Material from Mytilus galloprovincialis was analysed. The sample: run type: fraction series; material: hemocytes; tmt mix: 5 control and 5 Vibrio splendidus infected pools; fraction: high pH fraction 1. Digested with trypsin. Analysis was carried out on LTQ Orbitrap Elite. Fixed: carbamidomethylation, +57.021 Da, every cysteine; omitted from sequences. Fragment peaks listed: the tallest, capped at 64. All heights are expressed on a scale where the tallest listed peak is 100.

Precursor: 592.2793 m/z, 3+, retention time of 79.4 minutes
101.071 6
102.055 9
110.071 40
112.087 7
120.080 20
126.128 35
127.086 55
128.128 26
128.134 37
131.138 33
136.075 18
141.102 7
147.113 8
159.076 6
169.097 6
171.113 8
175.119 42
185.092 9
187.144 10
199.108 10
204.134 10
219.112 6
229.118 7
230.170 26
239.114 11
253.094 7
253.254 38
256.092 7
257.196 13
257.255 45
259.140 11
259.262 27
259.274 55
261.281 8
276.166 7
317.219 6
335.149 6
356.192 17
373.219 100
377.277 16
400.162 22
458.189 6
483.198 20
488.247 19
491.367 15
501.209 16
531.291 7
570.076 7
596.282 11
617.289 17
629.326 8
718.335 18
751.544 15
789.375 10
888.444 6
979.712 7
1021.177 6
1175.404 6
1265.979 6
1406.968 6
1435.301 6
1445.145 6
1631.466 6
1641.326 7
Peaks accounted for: 175.119 = y1+ +R; 276.166 = y2+ +T; 373.219 = y3+ +P; 488.247 = y4+ +D; 617.289 = y5+ +E; 718.335 = y6+ +T; 789.375 = y7+ +A; 400.162 = b3+ +FDH; 501.209 = b4+ +T; 259.140 = y2-NH3+; 356.192 = y3-NH3+; 483.198 = b4-H2O+; 596.282 = b5-H2O+; 102.055 = immonium E; 110.071 = immonium H; 112.087 = immonium R-NH3; 120.080 = immonium F
ID: FDHTIVDGTATEDPTR
Estimated probability: 0.99
Modifications: none; Calculated mass: 1773.8170 Da; Error: -0.5 ppm; Intensity explained: 36%; Backbone bonds with an ion: 9 of 15; Species: Mytilus galloprovincialis; Stretches of unproven order: F1-H3, I5-T9